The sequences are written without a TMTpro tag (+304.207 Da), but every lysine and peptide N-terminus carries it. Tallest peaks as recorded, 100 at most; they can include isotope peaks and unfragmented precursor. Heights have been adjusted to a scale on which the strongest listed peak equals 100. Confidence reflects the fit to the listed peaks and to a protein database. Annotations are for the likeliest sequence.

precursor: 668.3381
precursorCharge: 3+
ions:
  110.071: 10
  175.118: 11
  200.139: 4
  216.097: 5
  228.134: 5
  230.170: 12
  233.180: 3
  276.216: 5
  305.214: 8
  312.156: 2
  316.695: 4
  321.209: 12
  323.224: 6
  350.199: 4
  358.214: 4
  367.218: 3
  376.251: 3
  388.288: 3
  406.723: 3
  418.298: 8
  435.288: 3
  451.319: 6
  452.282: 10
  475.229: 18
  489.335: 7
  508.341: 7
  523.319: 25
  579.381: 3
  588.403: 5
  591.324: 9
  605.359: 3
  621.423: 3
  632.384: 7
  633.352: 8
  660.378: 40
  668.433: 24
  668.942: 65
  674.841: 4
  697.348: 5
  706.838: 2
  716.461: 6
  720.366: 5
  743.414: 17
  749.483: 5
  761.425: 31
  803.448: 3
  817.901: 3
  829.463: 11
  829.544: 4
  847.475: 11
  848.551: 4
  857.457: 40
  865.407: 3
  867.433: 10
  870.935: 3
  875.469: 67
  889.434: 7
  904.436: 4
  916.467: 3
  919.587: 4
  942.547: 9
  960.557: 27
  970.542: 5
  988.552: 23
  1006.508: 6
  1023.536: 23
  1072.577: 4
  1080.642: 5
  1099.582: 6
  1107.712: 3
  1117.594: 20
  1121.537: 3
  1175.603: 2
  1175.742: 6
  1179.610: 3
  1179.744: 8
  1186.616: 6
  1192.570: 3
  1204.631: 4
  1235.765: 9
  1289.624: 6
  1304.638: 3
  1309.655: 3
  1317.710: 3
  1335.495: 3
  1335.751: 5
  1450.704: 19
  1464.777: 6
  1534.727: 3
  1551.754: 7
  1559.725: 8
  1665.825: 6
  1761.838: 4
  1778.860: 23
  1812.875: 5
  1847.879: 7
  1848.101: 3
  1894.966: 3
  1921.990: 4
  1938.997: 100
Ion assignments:
175.118	y1 +R
591.324	y4 +VW[Dioxidation]V
720.366	y5 +E
867.433	y6 +F
1023.536	y7 +R
1450.704	y12
1551.754	y13 +T
697.348	b4
706.838	b10^2
865.407	b12^2 +VW[Dioxidation]
475.229	y3-NH3
1006.508	y7-NH3
1121.537	y8-NH3
1192.570	y9-NH3
1289.624	y10-NH3
1534.727	y13-NH3
633.352	b4-CH4SO
916.467	b7-CH4SO
1665.825	b12-CH4SO
305.214	tag ion
Best candidate: M[Oxidation]TGSPADRFEVW[Dioxidation]VR (40%)
Neutral mass: 2001.992 Da

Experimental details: The sample analysed here came from Mus musculus. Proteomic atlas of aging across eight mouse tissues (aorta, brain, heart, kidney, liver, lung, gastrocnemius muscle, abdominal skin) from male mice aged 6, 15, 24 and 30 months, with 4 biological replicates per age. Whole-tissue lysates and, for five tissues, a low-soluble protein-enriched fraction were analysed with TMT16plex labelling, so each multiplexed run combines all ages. The sample: strain: C57BL/6J; genotype: wild type; mixed in run: ages 6, 15, 24 and 30 months. Proteins were proteolysed with trypsin. Spectra from Orbitrap Fusion Lumos.